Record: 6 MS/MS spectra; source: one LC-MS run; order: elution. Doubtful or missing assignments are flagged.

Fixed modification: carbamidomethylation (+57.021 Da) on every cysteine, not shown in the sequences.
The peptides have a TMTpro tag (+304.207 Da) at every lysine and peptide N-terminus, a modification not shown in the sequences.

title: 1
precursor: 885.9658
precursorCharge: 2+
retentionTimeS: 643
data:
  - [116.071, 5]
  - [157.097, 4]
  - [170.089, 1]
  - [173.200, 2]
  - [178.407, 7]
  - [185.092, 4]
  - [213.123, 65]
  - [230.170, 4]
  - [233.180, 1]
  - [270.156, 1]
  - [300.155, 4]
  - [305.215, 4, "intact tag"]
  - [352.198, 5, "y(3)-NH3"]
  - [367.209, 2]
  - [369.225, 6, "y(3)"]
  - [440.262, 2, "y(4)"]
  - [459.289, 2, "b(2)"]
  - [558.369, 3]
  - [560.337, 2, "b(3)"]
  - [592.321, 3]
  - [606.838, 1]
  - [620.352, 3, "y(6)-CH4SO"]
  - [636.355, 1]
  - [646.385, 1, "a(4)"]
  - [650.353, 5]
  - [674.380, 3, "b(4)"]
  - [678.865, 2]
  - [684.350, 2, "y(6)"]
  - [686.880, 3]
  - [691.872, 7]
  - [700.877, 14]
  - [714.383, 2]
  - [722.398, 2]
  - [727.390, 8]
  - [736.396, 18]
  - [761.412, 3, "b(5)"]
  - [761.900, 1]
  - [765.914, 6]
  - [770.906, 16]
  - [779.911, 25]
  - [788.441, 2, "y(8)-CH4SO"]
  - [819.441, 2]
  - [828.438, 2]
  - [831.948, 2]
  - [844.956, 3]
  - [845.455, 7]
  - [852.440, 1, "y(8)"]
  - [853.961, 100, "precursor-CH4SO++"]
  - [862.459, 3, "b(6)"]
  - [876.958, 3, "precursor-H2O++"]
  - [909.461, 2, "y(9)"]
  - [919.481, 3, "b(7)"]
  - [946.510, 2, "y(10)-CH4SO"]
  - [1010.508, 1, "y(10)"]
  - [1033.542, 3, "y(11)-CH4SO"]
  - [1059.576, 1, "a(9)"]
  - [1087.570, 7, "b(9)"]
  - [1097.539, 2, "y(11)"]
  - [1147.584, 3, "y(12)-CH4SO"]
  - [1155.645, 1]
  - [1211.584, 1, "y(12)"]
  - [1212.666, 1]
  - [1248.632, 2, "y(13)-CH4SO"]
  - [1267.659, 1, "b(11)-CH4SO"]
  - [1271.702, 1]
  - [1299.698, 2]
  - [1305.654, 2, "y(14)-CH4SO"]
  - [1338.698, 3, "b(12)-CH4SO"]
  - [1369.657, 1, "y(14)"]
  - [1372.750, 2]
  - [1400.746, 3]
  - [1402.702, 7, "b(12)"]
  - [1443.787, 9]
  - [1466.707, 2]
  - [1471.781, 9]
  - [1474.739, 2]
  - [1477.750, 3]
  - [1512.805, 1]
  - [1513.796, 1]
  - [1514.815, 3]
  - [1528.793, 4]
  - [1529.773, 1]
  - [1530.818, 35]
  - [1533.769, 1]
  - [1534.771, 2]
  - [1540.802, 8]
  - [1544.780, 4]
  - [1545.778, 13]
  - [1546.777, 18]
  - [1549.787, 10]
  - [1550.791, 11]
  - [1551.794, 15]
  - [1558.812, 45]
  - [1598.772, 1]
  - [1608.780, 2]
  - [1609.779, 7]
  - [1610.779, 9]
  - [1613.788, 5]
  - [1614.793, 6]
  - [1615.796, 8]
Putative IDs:
1. PGTNSTGPAPM(+15.99)APPR, highly likely, 85%
Formula: C69[13C]7H124N20[15N]2O24S
Theoretical neutral mass: 1769.9055 Da
Explained intensity: 28%

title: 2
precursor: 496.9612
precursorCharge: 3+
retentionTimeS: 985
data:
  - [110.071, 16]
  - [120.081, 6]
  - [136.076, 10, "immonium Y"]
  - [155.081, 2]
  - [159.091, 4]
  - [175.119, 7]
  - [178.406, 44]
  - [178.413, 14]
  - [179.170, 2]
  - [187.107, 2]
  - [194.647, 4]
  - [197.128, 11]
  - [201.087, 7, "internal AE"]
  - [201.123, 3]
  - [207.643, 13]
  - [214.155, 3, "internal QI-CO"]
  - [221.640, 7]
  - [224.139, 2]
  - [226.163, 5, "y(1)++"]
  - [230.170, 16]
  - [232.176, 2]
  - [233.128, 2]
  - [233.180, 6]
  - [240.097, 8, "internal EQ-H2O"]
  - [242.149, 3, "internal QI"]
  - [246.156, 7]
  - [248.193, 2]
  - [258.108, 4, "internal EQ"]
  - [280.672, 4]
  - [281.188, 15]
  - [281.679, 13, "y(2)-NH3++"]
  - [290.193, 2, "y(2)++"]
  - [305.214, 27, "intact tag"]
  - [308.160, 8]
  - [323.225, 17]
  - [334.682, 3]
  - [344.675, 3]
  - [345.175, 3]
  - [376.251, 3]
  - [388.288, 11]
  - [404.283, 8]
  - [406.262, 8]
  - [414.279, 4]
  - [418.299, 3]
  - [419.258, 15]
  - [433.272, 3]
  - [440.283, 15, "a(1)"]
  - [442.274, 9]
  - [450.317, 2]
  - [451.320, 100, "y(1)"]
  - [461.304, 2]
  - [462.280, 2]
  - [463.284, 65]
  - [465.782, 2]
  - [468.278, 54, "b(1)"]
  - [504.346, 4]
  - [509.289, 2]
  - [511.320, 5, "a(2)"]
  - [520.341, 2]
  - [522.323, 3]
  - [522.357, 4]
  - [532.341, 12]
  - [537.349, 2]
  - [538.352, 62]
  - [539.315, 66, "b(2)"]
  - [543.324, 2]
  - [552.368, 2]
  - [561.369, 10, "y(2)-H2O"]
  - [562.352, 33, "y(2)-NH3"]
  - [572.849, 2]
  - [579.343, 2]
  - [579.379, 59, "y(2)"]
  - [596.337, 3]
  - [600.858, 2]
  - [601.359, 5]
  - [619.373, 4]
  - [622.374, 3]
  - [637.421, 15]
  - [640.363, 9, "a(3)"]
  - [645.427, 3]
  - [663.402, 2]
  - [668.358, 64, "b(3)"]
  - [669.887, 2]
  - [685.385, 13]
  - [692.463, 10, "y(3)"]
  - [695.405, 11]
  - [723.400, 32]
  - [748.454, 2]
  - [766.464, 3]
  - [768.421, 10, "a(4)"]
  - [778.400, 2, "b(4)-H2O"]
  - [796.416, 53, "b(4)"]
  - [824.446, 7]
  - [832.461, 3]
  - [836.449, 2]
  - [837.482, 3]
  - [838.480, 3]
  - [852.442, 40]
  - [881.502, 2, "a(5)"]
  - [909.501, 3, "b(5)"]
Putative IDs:
1. YAEQIQK isolated at M+1, almost certain, 98%
Formula: C55[13C]14H112N12[15N]4O19
Theoretical neutral mass: 1486.8641 Da
Explained intensity: 48%

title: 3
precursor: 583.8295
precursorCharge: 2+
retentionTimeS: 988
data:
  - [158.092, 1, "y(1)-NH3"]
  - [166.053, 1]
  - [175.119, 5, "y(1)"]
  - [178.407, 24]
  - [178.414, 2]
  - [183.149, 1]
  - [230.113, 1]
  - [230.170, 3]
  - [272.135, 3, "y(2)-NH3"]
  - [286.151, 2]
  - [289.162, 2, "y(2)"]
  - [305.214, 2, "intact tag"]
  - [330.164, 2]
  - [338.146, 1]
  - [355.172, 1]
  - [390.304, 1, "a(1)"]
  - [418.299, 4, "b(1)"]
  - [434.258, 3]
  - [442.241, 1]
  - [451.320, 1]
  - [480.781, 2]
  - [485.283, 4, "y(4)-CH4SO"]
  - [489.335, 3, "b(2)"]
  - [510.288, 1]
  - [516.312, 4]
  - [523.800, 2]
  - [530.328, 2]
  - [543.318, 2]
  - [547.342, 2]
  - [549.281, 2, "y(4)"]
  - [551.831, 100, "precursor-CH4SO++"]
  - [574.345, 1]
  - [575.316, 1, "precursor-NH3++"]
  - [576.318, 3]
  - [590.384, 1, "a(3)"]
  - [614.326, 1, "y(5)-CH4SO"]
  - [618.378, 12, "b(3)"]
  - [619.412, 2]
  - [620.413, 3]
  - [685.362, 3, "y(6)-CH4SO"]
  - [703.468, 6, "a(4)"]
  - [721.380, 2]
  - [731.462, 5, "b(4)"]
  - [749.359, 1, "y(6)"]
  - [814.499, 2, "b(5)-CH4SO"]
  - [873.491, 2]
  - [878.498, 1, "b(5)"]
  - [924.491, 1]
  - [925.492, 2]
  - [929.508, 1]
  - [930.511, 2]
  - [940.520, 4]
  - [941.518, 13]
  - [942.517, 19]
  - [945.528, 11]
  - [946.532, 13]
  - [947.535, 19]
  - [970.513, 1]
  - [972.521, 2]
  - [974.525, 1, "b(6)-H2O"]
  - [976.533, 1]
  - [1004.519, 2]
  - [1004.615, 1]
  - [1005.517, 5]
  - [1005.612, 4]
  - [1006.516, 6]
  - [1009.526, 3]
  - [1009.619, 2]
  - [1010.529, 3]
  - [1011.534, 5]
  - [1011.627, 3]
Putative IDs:
1. LAEIM(+15.99)NR, highly likely, 85%
Formula: C43[13C]7H88N12[15N]2O15S
Theoretical neutral mass: 1165.6450 Da
Explained intensity: 45%

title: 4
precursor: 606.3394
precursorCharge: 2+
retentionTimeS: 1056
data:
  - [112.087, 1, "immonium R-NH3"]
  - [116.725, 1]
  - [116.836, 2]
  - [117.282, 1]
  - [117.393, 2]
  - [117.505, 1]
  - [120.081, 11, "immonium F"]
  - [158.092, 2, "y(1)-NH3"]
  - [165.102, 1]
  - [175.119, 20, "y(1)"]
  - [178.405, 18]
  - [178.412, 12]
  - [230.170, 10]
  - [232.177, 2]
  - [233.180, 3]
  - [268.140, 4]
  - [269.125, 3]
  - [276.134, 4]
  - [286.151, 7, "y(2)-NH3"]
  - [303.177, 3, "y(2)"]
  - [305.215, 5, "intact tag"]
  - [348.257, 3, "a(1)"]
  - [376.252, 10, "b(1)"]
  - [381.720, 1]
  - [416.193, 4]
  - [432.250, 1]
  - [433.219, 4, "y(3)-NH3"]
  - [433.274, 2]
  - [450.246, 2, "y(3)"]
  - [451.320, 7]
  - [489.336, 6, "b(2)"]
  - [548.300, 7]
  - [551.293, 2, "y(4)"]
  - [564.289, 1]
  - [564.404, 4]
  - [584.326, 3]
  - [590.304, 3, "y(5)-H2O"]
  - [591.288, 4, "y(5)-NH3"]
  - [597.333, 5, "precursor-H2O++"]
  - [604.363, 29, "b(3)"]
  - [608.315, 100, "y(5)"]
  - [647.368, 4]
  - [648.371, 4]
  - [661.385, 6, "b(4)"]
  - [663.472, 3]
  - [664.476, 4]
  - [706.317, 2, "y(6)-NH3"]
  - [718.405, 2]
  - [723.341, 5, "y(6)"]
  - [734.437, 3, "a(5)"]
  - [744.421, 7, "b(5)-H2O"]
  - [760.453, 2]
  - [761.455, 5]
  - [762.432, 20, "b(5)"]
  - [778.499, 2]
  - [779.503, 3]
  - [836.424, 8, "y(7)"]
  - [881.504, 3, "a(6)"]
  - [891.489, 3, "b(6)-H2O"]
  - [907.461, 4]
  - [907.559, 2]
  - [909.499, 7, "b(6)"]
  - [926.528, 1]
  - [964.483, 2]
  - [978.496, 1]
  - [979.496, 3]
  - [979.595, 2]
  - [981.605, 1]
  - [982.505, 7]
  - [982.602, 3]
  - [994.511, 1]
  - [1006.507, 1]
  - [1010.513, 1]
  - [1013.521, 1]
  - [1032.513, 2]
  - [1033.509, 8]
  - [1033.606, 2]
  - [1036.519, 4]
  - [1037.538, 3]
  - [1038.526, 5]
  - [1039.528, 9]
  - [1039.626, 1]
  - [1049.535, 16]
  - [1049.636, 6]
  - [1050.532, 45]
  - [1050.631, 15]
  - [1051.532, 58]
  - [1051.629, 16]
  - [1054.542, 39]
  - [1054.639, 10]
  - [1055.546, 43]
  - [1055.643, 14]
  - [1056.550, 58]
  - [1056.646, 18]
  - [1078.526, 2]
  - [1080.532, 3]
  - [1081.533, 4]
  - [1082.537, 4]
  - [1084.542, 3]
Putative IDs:
1. ALDGTFQR, almost certain, 99%
Formula: C47[13C]7H87N13[15N]2O16
Theoretical neutral mass: 1210.6631 Da
Explained intensity: 34%

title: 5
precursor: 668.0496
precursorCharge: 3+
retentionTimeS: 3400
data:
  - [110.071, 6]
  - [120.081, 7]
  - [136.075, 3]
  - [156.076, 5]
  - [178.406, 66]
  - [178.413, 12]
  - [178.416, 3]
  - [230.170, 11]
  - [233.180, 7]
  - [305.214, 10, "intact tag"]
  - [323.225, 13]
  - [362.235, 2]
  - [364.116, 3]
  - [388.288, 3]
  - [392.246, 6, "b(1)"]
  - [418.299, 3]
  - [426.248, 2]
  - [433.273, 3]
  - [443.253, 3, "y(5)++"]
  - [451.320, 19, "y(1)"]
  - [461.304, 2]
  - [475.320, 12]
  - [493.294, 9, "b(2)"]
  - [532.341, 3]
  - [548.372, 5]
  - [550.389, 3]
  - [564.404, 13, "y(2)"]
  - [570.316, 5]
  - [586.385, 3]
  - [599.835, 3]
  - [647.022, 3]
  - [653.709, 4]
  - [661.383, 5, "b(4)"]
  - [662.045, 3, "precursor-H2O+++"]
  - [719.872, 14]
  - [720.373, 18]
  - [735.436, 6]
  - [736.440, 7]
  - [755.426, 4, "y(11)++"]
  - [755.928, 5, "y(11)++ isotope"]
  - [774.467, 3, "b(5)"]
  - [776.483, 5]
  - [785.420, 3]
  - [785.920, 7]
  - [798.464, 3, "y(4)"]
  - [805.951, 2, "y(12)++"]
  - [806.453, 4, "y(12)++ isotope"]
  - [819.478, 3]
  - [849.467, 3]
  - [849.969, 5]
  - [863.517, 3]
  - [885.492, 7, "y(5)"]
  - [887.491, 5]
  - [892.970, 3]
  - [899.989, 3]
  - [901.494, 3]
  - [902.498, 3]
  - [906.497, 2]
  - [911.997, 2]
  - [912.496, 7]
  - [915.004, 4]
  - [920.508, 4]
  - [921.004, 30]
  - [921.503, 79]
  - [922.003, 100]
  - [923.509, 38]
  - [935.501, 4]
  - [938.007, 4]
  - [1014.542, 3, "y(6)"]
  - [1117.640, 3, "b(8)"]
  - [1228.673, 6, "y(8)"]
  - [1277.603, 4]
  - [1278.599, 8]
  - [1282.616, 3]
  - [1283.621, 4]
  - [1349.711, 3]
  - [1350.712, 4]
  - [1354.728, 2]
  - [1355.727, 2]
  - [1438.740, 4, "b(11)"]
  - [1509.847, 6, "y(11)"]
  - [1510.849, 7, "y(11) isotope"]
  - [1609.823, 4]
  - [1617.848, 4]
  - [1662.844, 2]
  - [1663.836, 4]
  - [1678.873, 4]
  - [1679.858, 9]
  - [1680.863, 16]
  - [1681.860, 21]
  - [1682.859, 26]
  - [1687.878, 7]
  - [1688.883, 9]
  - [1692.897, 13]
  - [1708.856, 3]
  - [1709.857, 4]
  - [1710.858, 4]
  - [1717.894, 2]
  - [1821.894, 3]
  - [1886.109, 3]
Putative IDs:
1. STPAITLESPDIK + a sodium ion in place of a proton (+21.982 Da) (site open), about even, 40%

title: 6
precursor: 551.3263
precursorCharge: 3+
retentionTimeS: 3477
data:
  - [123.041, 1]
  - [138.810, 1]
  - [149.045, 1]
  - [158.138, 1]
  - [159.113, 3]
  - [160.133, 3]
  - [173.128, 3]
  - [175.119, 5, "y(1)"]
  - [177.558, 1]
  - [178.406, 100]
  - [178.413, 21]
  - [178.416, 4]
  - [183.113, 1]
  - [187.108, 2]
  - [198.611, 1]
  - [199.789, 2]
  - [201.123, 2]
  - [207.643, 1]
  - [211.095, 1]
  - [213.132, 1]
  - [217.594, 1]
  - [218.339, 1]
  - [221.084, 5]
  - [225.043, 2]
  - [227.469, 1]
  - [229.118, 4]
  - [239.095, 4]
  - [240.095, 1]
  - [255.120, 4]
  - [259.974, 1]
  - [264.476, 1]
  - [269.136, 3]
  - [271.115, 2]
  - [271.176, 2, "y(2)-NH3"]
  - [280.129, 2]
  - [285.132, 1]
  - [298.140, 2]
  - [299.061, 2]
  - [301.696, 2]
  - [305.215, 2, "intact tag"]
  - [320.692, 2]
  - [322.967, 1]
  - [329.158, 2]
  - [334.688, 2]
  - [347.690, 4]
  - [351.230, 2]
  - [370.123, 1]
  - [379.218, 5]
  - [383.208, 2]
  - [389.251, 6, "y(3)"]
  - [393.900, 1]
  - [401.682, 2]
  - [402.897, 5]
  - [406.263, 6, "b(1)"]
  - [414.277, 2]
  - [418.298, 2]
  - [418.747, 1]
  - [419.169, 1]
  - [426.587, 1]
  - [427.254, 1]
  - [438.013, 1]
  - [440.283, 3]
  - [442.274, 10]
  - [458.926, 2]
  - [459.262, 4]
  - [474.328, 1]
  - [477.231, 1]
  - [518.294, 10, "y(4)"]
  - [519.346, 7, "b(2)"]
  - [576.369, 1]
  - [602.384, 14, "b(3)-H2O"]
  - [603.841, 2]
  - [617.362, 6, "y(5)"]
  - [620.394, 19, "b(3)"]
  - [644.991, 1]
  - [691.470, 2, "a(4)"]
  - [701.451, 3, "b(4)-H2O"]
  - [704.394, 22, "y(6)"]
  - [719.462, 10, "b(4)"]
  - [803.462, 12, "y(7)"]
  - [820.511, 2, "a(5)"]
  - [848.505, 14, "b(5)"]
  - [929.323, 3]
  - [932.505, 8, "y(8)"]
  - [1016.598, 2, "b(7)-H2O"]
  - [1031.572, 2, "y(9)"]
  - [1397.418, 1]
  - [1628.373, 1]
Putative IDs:
1. TLTVEVSVETIR isolated at M+1, almost certain, 99%
Formula: C66[13C]7H128N16[15N]2O24
Theoretical neutral mass: 1649.9524 Da
Explained intensity: 37%

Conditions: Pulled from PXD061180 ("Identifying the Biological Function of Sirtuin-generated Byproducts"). Species: Homo sapiens. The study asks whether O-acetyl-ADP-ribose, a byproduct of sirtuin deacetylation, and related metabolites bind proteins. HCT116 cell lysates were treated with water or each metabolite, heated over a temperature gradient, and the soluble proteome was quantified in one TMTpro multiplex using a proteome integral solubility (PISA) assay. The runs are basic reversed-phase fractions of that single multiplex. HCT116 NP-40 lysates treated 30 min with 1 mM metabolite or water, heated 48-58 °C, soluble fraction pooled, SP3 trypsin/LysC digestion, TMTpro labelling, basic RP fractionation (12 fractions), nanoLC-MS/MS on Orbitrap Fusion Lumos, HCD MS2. Conditions of this sample: strain: HCT116; material: cell lysate; extract: soluble fraction after 48-58 °C heat gradient; multiplexed treatments: water control, O-acetyl-ADP-ribose, ADP-ribose, nicotinamide, NAD, AMP (1 mM each). Proteolytic enzyme: trypsin. Data were collected with HCD fragmentation on Orbitrap Fusion Lumos.